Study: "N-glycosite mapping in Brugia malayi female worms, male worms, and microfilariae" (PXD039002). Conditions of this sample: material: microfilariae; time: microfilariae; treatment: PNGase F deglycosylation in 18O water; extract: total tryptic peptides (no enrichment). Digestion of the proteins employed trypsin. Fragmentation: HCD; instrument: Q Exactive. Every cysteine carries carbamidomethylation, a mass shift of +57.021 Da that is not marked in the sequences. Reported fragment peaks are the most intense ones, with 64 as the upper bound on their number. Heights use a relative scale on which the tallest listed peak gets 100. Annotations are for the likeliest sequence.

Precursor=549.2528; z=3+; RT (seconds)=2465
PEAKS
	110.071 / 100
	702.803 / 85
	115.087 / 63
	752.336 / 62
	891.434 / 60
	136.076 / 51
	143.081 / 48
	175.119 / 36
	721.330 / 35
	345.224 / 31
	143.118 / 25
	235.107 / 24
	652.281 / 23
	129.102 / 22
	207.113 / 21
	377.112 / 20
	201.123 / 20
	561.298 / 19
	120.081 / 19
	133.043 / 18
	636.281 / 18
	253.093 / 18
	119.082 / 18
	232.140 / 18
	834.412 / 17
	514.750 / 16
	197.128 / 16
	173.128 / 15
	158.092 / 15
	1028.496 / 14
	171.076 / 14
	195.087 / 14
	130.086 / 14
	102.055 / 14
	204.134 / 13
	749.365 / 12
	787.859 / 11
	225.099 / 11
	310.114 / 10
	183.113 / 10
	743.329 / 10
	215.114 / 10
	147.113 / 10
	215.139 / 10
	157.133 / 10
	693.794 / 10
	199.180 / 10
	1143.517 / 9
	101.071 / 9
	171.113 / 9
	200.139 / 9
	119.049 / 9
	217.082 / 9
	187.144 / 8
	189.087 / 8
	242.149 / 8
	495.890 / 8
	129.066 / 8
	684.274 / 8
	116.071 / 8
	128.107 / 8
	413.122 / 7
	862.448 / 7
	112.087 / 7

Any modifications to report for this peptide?
No modification to report.

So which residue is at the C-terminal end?
Arginine, R.

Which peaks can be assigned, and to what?
immonium H 110.07, y12++ 702.80, a2 115.09, y13++ 752.34, y8 891.43, b2 143.08, y1 175.12, y6 721.33, y3 345.22, internal-AV-CO 143.12, y11++ 652.28, internal-TCD 377.11, internal-VT 201.12, y5 561.30, immonium C(cam) 133.04, internal-DH 253.09, y2 232.14, y7 834.41, y9++ 514.75, internal-VT-CO 173.13, y1-NH3 158.09, y9 1028.50, internal-HG 195.09, immonium E 102.06, y14++ 787.86, internal-DH-CO 225.10, internal-DHG 310.11, internal-VT-H2O 183.11, y13-H2O++ 743.33, y2-NH3 215.11, y12-H2O++ 693.79, y10 1143.52, internal-AV 171.11, internal-SE 217.08, internal-SE-CO 189.09, b3 242.15, internal-CDH 413.12, immonium R-NH3 112.09

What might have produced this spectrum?
AAVTCDHGLCSEIGR
Reliability: very high, 99%

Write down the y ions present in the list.
y1, y2, y3, y5, y6, y7, y8, y9, y10, y11, y12, y13 and y14.

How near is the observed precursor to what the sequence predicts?
theoretical_mz=549.2522; error=+1.1 ppm.

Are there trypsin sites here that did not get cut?
No.